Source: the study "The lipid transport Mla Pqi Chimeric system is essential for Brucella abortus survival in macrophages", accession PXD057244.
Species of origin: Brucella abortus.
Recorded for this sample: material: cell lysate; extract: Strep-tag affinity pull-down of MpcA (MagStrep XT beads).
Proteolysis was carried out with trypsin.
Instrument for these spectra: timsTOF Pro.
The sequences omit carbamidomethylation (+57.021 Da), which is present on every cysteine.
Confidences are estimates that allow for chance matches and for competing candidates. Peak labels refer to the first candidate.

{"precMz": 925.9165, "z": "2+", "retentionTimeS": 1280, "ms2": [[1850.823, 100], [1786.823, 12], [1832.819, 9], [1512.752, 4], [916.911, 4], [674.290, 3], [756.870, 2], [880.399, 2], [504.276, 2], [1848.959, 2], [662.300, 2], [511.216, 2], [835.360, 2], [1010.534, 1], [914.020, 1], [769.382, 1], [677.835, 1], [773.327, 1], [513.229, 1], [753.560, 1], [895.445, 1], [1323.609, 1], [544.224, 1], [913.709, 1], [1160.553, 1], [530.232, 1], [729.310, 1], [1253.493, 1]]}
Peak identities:
1850.823,parent
916.911,parent-H2O^2
674.290,b11^2
504.276,y5
511.216,b5-H2O
Best candidate: EGNDLYHEM[Oxidation]IESGVNK - 0.60